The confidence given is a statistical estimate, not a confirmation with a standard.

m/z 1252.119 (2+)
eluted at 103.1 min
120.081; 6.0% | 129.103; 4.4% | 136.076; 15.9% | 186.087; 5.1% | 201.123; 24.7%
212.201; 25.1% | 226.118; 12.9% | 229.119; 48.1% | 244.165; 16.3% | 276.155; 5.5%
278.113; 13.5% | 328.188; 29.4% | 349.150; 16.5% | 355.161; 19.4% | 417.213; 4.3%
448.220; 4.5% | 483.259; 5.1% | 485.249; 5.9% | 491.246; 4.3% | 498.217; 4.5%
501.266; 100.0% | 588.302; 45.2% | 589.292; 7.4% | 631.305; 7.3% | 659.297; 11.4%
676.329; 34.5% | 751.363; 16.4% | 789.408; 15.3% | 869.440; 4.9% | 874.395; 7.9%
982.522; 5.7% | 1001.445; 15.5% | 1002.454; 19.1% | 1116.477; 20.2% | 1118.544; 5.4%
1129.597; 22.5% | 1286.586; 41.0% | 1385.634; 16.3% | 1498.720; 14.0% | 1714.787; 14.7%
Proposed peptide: DLVYNAISELVGIDSYYSPQEK
ID confidence: confident
Modifications: none
Cleavages seen: 14 of 21
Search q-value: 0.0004
Protein match: Rabaptin-5-associated exchange factor for Rab5 (Rabex-5, Q9W0H9)
Protein's organism: Drosophila melanogaster
Observed mass: 2502.223 Da
Residues whose order the peaks leave open: D1-L2, N5-A6, S8-E9, G12-I13, S15-Y16, P19-Q20, E21-K22
Fragment ions: y2 at 276.155, y4 at 501.266, y5 at 588.302, y6 at 751.363, y8 at 1001.445, y9 at 1116.477, y11 at 1286.586, y12 at 1385.634, y13 at 1498.720, y15 at 1714.787, b2 at 229.119, b3 at 328.188, b4 at 491.246, b6 at 676.329, b7 at 789.408, y1-H2O at 129.103, y4-H2O at 483.259, b6-NH3 at 659.297, a2 at 201.123, int. NA at 186.087, int. PQ at 226.118, int. YN at 278.113, int. YNA at 349.150, int. PQE at 355.161, int. VYNA at 448.220, Y immonium at 136.076, y8 isotope at 1002.454

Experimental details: Organism(s): Drosophila melanogaster. The sample was digested using trypsin. Fragmentation: HCD; instrument: Q Exactive.